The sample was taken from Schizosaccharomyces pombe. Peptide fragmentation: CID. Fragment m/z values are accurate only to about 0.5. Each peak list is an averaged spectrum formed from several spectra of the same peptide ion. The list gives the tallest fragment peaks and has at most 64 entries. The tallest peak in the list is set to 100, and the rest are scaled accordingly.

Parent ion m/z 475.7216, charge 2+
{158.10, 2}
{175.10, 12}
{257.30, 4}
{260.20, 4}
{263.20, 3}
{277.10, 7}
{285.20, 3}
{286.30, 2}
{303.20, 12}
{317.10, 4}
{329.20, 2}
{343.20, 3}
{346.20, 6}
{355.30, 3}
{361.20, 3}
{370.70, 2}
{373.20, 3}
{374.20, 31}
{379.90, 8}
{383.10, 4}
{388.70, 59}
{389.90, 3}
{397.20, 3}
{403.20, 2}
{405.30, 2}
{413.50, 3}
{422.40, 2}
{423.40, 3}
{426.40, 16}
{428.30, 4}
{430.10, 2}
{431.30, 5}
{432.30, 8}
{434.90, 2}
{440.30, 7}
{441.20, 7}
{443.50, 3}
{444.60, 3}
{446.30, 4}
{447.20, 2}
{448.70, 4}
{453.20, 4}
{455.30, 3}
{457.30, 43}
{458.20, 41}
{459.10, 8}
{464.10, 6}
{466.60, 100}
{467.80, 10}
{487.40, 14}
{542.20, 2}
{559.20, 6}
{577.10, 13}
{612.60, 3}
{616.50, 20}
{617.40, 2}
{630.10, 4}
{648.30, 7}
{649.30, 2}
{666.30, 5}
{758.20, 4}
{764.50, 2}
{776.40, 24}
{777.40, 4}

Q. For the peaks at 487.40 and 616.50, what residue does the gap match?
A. The gap equals 129.10 and corresponds to glutamate (E), which has a residue mass of 129.04.

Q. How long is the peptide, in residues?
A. Length: 8 residues.

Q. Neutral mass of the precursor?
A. Multiplying (m/z − 1.00728) by 2 gives a neutral mass of 949.429 Da.

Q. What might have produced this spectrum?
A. SSC[Carbamidomethyl]ELAQR
Confidence: 99%

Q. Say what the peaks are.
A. precursor-H2O++ = 466.60 | y6++ = 388.70 | y3 = 374.20 | y6 or b7 = 776.40 | y5 = 616.50 | y4 = 487.40 | b2 or y1 = 175.10 | y2 = 303.20 | y6-H2O++ = 379.90 | y7++ = 432.30 | b6 = 648.30 | b4 = 464.10 | b5-H2O = 559.20 | b3-H2O = 317.10 | y2-H2O = 285.20 | y5 M+1 = 617.40 | b6 M+1 = 649.30

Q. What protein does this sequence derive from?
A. TATA-binding protein-associated factor mot1 (mot1, O43065), residues 673 to 680.